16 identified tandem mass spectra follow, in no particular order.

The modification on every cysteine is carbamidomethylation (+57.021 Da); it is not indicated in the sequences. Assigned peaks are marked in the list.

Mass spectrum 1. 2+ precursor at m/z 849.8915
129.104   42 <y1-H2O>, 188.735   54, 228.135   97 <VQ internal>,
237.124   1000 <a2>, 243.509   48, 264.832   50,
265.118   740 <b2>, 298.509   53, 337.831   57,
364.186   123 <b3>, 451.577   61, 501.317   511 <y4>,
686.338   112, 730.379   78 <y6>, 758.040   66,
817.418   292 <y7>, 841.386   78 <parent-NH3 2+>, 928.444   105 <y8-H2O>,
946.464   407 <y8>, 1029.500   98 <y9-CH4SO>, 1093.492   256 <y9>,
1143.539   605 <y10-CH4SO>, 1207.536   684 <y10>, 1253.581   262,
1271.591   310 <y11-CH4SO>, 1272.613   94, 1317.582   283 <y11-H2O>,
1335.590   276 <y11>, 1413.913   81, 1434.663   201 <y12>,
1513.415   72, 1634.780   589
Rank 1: TYVQNM(+15.99)ESNDTRPK
Probability correct: 0.99
Could also be: n/a
Precursor mass error: +0.3 ppm
Organism: Trichoplusia ni
Order not fixed by the main ion series: T1-Y2, N9-D10, T11-K14

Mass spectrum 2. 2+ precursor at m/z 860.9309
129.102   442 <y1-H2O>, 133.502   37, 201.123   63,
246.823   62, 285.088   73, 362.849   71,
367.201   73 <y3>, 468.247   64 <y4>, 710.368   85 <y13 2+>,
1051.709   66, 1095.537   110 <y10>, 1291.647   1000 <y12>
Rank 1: WDKPVDENGVLTGYK
Probability correct: 0.90
Could also be: n/a
Precursor mass error: +0.3 ppm
Order not fixed by the main ion series: W1-D2, P4-V5, D6-L11, G13-K15

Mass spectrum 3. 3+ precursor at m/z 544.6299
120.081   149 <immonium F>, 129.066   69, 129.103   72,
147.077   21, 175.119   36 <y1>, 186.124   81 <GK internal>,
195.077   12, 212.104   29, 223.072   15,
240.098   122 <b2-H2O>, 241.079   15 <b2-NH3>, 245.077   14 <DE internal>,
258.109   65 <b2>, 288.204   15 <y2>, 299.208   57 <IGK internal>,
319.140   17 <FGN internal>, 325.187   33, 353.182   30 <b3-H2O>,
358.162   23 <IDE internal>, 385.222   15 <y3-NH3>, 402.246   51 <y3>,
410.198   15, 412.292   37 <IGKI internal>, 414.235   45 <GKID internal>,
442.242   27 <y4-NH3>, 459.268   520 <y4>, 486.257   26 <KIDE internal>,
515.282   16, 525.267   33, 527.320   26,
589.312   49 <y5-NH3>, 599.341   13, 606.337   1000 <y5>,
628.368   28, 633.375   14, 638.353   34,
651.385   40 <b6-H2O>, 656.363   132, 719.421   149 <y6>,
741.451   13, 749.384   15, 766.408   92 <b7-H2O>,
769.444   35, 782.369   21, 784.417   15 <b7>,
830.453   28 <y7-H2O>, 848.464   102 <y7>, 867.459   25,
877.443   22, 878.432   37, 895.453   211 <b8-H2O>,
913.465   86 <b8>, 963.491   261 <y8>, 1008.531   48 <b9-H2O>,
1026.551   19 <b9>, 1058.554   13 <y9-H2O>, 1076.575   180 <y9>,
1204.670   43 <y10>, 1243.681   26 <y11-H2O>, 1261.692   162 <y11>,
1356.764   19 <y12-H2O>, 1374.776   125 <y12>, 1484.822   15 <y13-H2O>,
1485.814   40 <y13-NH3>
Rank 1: EQIGKIDEIFGNLR
Probability correct: 0.99
Could also be: n/a
Precursor mass error: +0.0 ppm
Order not fixed by the main ion series: E1-Q2

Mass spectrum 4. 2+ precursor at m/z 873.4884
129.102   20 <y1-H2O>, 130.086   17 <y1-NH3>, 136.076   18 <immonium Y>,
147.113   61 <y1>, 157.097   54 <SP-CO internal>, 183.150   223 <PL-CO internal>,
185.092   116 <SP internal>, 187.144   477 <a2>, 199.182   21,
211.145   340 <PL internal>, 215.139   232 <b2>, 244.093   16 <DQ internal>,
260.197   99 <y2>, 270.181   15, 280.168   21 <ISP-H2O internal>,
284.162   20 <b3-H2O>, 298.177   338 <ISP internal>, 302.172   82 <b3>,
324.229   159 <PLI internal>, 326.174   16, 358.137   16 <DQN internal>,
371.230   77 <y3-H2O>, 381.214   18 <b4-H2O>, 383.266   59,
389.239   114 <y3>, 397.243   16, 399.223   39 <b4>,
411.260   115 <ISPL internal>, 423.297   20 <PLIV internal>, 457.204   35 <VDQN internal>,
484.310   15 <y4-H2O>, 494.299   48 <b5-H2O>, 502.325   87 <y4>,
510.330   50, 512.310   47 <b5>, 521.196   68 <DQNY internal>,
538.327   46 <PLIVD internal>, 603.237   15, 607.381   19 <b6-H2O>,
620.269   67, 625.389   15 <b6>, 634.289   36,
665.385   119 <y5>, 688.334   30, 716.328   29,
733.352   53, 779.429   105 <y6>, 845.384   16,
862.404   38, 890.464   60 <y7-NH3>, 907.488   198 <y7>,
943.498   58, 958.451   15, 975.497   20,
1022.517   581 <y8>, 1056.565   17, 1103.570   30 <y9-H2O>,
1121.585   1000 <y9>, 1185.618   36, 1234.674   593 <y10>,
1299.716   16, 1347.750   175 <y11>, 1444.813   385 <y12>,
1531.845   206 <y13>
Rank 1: TISPLIVDQNYIELK
Probability correct: 0.99
Could also be: n/a
Precursor mass error: +0.7 ppm
Organism: Trichoplusia ni
Order not fixed by the main ion series: T1-I2

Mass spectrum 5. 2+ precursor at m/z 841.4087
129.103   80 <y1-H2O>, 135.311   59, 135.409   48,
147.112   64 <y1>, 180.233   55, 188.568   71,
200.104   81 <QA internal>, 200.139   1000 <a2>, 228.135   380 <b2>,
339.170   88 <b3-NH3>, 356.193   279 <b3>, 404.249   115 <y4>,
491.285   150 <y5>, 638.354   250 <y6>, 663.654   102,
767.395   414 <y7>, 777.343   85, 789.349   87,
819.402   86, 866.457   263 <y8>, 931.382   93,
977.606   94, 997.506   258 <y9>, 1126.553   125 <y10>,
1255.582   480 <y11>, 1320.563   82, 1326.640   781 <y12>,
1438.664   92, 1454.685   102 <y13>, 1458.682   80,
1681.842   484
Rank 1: NIQAEEMVEFSSGLK
Probability correct: 0.99
Could also be: n/a
Precursor mass error: -0.0 ppm
Order not fixed by the main ion series: N1-I2, S12-L14

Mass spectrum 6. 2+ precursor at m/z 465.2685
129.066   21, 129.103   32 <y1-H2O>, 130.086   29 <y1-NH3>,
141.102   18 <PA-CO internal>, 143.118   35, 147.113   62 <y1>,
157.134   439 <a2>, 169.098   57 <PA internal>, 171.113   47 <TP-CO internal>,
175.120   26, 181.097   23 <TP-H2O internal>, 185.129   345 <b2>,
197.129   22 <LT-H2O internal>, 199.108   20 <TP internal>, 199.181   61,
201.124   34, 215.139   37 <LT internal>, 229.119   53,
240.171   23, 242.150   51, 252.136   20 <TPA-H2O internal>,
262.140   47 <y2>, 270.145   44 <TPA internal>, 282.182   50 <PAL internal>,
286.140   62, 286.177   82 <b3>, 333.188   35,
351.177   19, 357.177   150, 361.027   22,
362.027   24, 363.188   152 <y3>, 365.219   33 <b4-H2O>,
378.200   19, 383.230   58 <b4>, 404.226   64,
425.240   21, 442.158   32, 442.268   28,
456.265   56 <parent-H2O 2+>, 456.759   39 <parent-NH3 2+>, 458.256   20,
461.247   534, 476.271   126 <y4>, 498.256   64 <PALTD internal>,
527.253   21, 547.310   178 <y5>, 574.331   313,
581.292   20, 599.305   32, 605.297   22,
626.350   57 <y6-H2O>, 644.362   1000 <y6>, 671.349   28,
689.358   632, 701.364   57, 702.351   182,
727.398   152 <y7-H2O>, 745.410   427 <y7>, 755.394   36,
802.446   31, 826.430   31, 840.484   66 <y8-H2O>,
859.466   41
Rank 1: ALTPALTDK
Probability correct: 0.99
Could also be: n/a
Precursor mass error: -0.5 ppm
Order not fixed by the main ion series: A1-L2

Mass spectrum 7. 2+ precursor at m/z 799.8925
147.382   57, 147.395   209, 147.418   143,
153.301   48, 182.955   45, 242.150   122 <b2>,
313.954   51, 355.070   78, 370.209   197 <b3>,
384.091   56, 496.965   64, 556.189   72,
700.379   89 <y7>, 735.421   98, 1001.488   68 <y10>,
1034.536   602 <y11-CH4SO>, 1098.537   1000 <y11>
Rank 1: IQQMPPGM(+15.99)PSAAQAR
Probability correct: 0.90
Could also be: n/a
Precursor mass error: -0.0 ppm
Organism: Trichoplusia ni
Order not fixed by the main ion series: I1-Q2, P6-M8, P9-R15

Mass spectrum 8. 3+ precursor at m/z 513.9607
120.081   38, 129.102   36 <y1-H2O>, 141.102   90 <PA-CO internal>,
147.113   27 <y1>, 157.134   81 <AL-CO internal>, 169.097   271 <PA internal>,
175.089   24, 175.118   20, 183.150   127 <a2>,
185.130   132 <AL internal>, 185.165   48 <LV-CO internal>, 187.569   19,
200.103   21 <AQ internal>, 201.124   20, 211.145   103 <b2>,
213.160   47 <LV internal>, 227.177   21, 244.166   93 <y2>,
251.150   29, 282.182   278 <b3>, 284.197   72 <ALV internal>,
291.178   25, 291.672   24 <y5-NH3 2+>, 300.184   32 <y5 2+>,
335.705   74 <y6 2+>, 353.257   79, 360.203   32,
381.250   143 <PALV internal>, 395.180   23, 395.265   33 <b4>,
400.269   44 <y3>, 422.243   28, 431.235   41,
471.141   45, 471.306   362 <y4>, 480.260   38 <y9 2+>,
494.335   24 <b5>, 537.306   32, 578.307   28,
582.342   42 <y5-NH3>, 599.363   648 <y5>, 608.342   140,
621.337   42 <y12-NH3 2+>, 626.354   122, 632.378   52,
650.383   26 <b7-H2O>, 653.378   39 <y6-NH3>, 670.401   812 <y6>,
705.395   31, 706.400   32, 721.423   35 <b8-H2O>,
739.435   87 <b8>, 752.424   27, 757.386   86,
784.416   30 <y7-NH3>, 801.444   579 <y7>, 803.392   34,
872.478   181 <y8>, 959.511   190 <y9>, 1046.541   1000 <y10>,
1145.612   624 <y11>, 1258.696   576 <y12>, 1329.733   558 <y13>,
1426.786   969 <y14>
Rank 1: LPALVSSAMAQARPK
Probability correct: 0.99
Could also be: n/a
Precursor mass error: -0.0 ppm
Organism: Trichoplusia ni
Order not fixed by the main ion series: none

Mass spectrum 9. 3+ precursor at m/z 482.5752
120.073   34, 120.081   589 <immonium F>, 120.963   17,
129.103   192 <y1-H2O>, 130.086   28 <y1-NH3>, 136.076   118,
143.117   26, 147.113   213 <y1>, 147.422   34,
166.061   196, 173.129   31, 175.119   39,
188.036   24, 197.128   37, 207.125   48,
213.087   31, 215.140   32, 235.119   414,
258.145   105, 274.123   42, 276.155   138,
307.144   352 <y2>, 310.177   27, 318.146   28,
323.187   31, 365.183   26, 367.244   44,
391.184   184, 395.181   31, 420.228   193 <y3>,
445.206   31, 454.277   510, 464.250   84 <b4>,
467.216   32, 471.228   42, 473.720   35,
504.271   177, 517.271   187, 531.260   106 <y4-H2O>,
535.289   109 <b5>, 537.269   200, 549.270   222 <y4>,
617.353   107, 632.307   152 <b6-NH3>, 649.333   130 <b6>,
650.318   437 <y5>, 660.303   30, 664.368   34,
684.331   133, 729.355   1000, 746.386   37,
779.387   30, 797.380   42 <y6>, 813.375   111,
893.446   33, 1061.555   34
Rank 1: KTSFANFTEICK
Probability correct: 0.99
Could also be: n/a
Precursor mass error: +1.2 ppm
Order not fixed by the main ion series: K1-F4

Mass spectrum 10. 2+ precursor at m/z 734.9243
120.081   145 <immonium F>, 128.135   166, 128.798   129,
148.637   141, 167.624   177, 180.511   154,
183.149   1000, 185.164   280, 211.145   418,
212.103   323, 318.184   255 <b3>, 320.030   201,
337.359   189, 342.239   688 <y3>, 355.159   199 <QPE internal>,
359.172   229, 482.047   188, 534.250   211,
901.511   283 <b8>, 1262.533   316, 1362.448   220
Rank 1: FGLLLTQQPEPIL
Probability correct: 0.90
Could also be: n/a
Precursor mass error: +0.2 ppm
Organism: Trichoplusia ni
Order not fixed by the main ion series: F1-L3, L4-Q8, P9-E10, P11-L13

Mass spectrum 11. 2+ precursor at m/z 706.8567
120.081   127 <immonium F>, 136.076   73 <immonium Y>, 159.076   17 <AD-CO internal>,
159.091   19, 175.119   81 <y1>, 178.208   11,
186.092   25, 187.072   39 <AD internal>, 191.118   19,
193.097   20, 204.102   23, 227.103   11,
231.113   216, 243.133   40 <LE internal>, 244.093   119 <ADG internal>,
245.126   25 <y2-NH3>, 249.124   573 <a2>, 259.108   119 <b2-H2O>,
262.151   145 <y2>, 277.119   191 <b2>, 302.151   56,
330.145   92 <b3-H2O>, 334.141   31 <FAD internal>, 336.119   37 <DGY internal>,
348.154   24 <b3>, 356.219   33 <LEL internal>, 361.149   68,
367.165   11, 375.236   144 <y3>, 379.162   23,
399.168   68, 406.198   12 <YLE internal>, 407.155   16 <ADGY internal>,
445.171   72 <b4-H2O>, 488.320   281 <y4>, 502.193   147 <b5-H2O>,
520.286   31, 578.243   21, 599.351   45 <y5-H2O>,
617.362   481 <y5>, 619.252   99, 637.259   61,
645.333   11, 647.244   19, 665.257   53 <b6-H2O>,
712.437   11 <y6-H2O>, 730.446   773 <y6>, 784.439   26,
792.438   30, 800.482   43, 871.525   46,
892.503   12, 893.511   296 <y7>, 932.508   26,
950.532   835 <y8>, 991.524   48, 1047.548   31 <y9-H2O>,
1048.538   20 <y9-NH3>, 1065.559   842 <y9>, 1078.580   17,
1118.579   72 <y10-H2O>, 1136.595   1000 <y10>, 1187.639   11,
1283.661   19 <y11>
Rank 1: EFADGYLELLSR
Probability correct: 0.99
Could also be: n/a
Precursor mass error: +0.4 ppm
Organism: Trichoplusia ni
Order not fixed by the main ion series: none

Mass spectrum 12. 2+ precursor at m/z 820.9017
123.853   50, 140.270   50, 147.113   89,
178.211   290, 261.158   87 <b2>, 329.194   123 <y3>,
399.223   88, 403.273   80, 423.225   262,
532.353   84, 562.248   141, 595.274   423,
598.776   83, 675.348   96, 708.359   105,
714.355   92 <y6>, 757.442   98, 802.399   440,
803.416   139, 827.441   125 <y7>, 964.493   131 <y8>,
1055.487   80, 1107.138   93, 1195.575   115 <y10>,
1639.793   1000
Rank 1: LFNACAHLQQEPGR
Probability correct: 0.90
Could also be: n/a
Precursor mass error: -0.0 ppm
Organism: Trichoplusia ni
Order not fixed by the main ion series: L1-F2, N3-A4, C5-A6, Q9-E11, P12-R14

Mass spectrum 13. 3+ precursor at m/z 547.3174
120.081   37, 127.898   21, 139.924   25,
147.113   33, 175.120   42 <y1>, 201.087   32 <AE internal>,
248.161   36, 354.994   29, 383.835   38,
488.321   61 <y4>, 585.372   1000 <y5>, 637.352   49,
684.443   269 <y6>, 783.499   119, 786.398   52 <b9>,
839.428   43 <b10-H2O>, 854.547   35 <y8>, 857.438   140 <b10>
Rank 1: VSGSVGVAEAVVPSLLR
Probability correct: 0.90
Could also be: n/a
Precursor mass error: -0.1 ppm
Organism: Trichoplusia ni
Order not fixed by the main ion series: V1-E9, S14-L16

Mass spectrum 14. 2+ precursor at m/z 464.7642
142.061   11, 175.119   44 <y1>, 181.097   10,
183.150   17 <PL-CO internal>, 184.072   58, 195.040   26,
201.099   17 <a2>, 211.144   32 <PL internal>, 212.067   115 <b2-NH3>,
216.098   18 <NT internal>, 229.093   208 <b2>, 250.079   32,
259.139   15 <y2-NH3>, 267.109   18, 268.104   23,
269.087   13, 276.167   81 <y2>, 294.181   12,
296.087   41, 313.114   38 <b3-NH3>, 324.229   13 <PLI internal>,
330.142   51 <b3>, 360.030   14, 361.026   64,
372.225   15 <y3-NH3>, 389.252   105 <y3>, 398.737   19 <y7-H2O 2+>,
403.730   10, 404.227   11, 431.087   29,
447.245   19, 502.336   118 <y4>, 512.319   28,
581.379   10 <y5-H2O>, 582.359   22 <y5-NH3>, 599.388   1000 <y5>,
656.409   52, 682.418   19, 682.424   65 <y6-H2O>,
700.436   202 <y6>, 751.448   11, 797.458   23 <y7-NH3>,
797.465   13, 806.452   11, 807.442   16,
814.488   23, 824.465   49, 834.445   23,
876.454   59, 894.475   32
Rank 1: NNTPLITR
Probability correct: 0.99
Could also be: n/a
Precursor mass error: +0.1 ppm
Order not fixed by the main ion series: none

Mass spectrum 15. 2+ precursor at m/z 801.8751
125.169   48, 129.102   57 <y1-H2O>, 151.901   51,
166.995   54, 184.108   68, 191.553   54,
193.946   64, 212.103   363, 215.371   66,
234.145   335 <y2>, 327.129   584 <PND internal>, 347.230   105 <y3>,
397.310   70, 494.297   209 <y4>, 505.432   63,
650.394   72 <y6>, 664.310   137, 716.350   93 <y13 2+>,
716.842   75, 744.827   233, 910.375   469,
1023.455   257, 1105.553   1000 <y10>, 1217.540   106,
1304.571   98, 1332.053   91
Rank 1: GNPNDPNDEGVFISK
Probability correct: 0.90
Could also be: n/a
Precursor mass error: +2.2 ppm
Order not fixed by the main ion series: G1-N2, P3-D5, P6-E9, G10-V11, S14-K15

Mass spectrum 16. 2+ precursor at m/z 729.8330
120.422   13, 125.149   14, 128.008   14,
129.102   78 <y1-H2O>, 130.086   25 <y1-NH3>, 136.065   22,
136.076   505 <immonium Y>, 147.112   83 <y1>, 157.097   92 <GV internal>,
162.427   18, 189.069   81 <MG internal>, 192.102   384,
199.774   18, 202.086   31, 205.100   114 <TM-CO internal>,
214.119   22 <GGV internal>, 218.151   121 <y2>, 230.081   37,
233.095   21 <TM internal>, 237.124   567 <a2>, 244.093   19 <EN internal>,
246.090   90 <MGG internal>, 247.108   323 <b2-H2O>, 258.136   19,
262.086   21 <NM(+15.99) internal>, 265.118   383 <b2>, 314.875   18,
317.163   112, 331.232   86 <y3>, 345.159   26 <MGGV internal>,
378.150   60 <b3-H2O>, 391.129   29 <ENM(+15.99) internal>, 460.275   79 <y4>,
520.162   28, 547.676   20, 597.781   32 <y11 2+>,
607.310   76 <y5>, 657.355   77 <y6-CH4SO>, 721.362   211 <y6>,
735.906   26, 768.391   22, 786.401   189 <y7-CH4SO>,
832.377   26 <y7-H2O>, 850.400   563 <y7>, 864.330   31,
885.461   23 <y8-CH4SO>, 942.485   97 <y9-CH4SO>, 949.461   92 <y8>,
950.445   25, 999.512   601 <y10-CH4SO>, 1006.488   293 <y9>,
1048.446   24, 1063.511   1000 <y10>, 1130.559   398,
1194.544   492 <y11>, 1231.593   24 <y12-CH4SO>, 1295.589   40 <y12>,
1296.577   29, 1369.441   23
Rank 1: YTMGGVENM(+15.99)ELAK
Probability correct: 0.99
Could also be: n/a
Precursor mass error: -1.1 ppm
Order not fixed by the main ion series: none

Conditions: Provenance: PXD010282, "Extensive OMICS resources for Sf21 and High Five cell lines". Species listed for the study: Spodoptera frugiperda and Trichoplusia ni. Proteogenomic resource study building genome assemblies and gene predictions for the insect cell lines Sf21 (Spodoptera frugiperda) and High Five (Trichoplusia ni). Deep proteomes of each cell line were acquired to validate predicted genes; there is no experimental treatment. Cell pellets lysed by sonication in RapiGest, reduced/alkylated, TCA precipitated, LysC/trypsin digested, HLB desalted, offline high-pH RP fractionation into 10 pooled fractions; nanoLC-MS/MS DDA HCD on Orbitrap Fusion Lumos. Proteins were cut into peptides with trypsin. Peaks come from MaxQuant's processed lists, in which most multiply charged fragments are given as 1+.